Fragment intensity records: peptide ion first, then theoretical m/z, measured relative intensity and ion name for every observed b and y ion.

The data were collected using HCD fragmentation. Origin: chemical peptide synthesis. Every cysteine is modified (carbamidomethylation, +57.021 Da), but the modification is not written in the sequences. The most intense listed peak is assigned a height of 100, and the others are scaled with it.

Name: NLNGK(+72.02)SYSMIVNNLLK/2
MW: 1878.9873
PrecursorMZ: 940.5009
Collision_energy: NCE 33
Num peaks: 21
147.113 28 y1
228.134 89 b2
260.197 28 y2
342.177 45 b3
373.281 9 y3
399.199 24 b4
487.324 23 y4
599.315 11 b5
601.367 47 y5
700.435 62 y6
813.519 34 y7
936.442 3 b8
944.560 37 y8
1031.592 75 y9
1180.567 4 b10
1194.655 56 y10
1279.635 5 b11
1281.687 100 y11
1481.803 11 y12
1538.825 29 y13
1652.868 13 y14

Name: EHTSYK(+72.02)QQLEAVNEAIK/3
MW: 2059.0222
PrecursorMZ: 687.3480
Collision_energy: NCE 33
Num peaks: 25
147.113 18 y1
260.197 15 y2
267.109 33 b2
331.234 16 y3
368.156 13 b3
409.688 23 b6(2+)
455.188 10 b4
460.277 13 y4
473.717 18 b7(2+)
493.779 2 y9(2+)
537.746 12 b8(2+)
574.320 31 y5
594.288 5 b9(2+)
618.252 24 b5
673.388 32 y6
744.425 72 y7
818.368 59 b6
873.468 100 y8
946.427 32 b7
986.552 55 y9
1074.485 28 b8
1114.610 14 y10
1187.569 4 b9
1242.669 3 y11
1316.612 2 b10

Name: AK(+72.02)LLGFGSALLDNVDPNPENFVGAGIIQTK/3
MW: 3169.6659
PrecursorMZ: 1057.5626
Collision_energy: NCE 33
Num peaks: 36
147.113 10 y1
248.160 22 y2
272.160 74 b2
376.219 27 y3
385.245 59 b3
423.740 1 b8(2+)
489.303 38 y4
498.329 9 b4
517.306 2 y10(2+)
555.350 8 b5
602.387 6 y5
659.409 32 y6
687.375 21 y13(2+)
702.419 12 b6
730.446 17 y7
759.440 9 b7
787.467 100 y8
792.923 9 y15(2+)
793.925 5 b15(2+)
846.472 7 b8
850.436 3 y16(2+)
886.536 47 y9
917.509 15 b9
1030.593 13 b10
1033.604 21 y10
1143.677 4 b11
1147.647 25 y11
1258.704 4 b12
1276.690 7 y12
1372.747 3 b13
1373.742 58 y13
1471.816 4 b14
1487.785 6 y14
1584.838 27 y15
1586.842 13 b15
1699.865 9 y16